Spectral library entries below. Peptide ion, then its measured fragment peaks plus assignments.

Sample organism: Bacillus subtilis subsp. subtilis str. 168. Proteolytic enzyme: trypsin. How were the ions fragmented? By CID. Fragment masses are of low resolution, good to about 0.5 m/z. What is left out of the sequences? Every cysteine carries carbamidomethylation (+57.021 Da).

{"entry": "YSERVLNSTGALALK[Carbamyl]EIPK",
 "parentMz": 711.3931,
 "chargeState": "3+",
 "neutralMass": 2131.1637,
 "peaks": [[244.19,0.040,"y2"],[357.15,0.046],[431.11,0.056],[438.15,0.035],[449.19,0.148],[467.13,0.113],[486.37,0.068,"y4"],[525.28,0.082],[542.84,0.037],[544.21,0.367],[552.42,0.085],[562.24,1.000],[564.28,0.041],[580.23,0.557],[589.70,0.041],[596.38,0.036],[624.30,0.063],[625.36,0.036],[628.57,0.036],[637.68,0.054],[640.38,0.039],[646.38,0.105,"b12^2"],[647.43,0.034],[648.74,0.032],[657.46,0.107,"y5"],[668.19,0.068],[675.32,0.076],[676.26,0.054],[681.75,0.109,"b13^2"],[684.72,0.040],[685.82,0.031],[688.72,0.035],[689.63,0.084],[690.50,0.042],[693.46,0.279],[695.60,0.050],[697.00,0.168],[698.65,0.033],[699.61,0.081],[702.09,0.154],[753.58,0.045],[770.49,0.135,"y6"],[771.49,0.066,"y6 isotope"],[794.40,0.036],[799.98,0.099],[824.37,0.085],[837.83,0.181],[838.70,0.032],[841.62,0.112,"y7"],[862.71,0.057],[869.85,0.032],[879.81,0.051],[888.51,0.109,"b16^2"],[889.18,0.036],[894.68,0.068],[914.36,0.031],[926.91,0.034],[927.85,0.034],[930.95,0.035],[935.89,0.060],[936.62,0.072],[945.18,0.228,"b17^2"],[954.71,0.041,"y8"],[993.58,0.052,"b18^2"]]}
Match confidence: very likely, 90%